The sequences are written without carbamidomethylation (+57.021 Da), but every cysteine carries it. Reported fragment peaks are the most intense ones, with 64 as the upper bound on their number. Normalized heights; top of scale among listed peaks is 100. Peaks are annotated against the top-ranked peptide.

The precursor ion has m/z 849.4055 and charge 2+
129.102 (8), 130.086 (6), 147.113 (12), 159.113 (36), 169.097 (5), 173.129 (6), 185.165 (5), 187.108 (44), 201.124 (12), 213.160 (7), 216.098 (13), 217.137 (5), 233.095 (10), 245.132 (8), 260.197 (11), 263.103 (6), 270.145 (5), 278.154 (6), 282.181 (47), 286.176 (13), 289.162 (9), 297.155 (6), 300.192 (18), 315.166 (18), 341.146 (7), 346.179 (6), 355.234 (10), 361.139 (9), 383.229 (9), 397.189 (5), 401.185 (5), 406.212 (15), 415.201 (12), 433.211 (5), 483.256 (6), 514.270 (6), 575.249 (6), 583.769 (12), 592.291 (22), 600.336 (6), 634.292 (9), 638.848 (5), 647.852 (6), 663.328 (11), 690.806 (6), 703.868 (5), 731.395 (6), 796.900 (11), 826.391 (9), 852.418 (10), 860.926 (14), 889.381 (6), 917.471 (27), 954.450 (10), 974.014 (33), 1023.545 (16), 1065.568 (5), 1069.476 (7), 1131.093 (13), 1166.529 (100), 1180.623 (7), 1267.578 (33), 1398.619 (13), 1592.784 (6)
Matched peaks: 147.113: y(1) +K | 278.154: y(2) +M | 406.212: y(4) +GA | 592.291: y(5) +W | 663.328: y(6) +A | 826.391: y(7) +Y | 954.450: y(8) +Q | 1069.476: y(9) +D | 1166.529: y(10) +P | 583.769: y(10)^2+ | 1267.578: y(11) +T | 634.292: y(11)^2+ | 1398.619: y(12) +M | 187.108: b(2) +VS | 300.192: b(3) +L | 129.102: y(1)-H2O | 130.086: y(1)-NH3 | 690.806: y(12)-H2O^2+ | 169.097: b(2)-H2O | 282.181: b(3)-H2O | 514.270: b(5)-H2O | 159.113: a(2) | 173.129: SL-CO internal | 201.124: SL internal | 217.137: LM-CO internal | 233.095: MT internal | 245.132: LM internal | 341.146: PDQ internal | 346.179: LMT internal | 433.211: SLMT internal | 575.249: PDQYA internal
Sequence: VSLMTPDQYAWGAMK
Confidence: high
Modifications: none
Elemental formula: C76H116N18O22S2
Calculated mass: 1696.7953 Da
Bonds covered: 12 of 14
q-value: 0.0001

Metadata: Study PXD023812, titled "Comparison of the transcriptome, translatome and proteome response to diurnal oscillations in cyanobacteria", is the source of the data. Sample organism: Synechocystis sp. PCC 6803 substr. GT-I. The sample: strain: PCC 6803 substrain GT-I; material: cells; medium: BG-11; setting: turbidostat photobioreactor, artificial day-night light regime, 7% CO2. Digest: trypsin. Fragmentation: HCD; instrument: Q Exactive HF.